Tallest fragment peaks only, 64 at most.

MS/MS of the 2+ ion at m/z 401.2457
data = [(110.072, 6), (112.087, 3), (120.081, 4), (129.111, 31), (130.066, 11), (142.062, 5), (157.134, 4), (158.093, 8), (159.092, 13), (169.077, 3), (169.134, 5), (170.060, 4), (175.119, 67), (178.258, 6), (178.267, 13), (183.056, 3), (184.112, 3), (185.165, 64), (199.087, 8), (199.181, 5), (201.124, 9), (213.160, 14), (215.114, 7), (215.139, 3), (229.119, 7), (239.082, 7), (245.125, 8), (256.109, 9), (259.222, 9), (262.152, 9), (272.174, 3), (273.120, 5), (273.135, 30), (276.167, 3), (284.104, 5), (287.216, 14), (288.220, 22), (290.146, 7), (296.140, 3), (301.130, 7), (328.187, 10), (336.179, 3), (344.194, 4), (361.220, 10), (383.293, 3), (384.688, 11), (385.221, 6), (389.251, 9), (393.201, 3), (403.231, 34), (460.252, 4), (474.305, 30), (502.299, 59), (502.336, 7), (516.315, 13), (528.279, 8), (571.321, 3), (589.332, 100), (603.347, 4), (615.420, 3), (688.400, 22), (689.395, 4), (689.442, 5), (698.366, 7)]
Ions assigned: imm(R-NH3) 112.09, y1-NH3 158.09, y1 175.12, a2 185.17, internal DL-CO 201.12, b2 213.16, internal DL 229.12, y2-NH3 245.13, y2 262.15, b3 328.19, y3-NH3 344.19, y3 361.22, y4 474.31, y5-H2O 571.32, y5 589.33, y6 688.40
Putative IDs:
- LVDLVSR | 0.99
Elemental formula: C35H64N10O11; Calculated mass: 800.4756 Da; Mass error: +1.6 ppm; Matched intensity: 45%; From protein: DNA polymerase III subunit alpha (dnaEch1, Q2K9R0)

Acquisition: Species sampled: Rhizobium etli CFN 42. Experimental condition: strain: CFN42; material: free-living cells; setting: free-living culture; time: 6 h growth; medium: minimal medium with ammonium chloride and succinate. The enzyme used for digestion was trypsin. Instrument: LTQ (fragmentation by HCD).